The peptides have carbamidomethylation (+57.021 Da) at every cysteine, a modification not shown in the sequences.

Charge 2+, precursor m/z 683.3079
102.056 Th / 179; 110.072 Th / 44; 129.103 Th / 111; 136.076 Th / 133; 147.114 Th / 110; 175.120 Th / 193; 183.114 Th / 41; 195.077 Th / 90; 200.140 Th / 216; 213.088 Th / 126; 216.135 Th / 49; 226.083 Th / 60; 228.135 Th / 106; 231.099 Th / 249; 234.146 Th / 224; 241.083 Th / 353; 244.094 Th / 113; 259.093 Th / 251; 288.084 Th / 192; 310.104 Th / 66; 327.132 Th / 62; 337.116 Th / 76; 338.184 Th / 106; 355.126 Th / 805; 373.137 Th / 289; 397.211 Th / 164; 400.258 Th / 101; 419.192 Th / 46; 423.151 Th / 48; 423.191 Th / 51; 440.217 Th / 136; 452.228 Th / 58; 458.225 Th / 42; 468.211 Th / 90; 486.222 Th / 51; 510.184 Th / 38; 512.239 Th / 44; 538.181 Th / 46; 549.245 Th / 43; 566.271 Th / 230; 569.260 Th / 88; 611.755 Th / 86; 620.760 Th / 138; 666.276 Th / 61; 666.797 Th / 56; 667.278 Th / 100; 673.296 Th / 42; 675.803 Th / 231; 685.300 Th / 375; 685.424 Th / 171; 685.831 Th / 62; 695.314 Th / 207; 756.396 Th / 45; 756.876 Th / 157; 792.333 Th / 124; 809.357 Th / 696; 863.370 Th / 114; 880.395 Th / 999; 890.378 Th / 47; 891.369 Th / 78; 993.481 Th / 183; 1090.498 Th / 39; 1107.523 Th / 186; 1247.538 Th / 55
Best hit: EENLANENNYR [0.99]
Modifications: none
Theoretical neutral mass: 1364.5957 Da
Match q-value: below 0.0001
Neutral mass: 1364.601 Da
Interpreted peaks: 102.056: a_1, 136.076: imm Y, 175.120: y_1, 200.140: internal NL-28, 226.083: internal EN-18, 228.135: internal NL, 231.099: a_2, 241.083: b_2-18, 244.094: internal EN, 259.093: b_2, 338.184: y_2, 355.126: b_3-18, 373.137: b_3, 452.228: y_3, 458.225: a_4, 468.211: b_4-18, 486.222: b_4, 549.245: y_4-17, 566.271: y_4, 695.314: y_5, 792.333: y_6-17, 809.357: y_6, 863.370: y_7-17, 880.395: y_7, 993.481: y_8, 1090.498: y_9-17, 1107.523: y_9

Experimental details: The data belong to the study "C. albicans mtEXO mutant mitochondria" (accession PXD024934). This sample is of Candida albicans origin. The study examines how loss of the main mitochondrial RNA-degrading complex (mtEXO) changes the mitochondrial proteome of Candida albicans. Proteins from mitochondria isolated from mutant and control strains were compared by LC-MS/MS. Conditions of this sample: material: isolated mitochondria; extract: FASP trypsin digest. Digested with trypsin. Spectra were acquired by HCD fragmentation; the instrument was LTQ Orbitrap Elite.